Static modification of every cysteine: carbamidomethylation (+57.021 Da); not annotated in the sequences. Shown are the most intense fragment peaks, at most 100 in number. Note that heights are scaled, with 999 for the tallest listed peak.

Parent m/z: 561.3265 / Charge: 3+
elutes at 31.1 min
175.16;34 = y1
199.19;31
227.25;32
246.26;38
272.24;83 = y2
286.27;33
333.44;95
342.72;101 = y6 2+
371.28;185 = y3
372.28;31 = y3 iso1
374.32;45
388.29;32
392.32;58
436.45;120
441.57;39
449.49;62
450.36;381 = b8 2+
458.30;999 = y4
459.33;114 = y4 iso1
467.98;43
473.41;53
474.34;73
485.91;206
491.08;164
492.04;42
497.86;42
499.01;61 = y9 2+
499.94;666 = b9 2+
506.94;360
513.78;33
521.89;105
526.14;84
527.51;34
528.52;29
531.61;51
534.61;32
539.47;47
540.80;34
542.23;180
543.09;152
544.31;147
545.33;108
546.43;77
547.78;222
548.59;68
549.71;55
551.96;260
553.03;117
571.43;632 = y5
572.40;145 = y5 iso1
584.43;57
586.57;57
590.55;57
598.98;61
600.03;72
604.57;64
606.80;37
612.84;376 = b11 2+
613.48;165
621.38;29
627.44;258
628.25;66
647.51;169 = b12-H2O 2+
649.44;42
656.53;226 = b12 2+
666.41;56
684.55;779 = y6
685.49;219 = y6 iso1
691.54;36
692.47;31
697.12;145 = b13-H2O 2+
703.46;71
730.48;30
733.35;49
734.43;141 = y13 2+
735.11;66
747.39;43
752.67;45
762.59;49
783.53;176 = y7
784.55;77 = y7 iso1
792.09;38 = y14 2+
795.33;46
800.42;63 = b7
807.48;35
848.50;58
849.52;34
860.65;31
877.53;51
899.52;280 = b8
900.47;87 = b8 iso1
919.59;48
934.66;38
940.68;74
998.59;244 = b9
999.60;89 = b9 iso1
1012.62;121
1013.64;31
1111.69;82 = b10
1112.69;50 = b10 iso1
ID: VDVTDRNVVILSVPR
Confidence: 0.98
Modified residues: none
Elemental formula: C73H128N22O23
Monoisotopic mass: 1680.9523 Da
Intensity explained: 55%
Bond coverage: 11 of 14
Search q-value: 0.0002
Protein: Probable arabinosyltransferase B (embB, P9WNL7)
Organism: Mycobacterium tuberculosis

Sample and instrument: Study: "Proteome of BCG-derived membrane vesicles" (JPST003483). Sample origin: Mycobacterium tuberculosis variant bovis BCG. Digestion: trypsin. Analysis was carried out on LTQ Orbitrap Velos Pro. The fragment scans are low resolution (about ±0.5 m/z).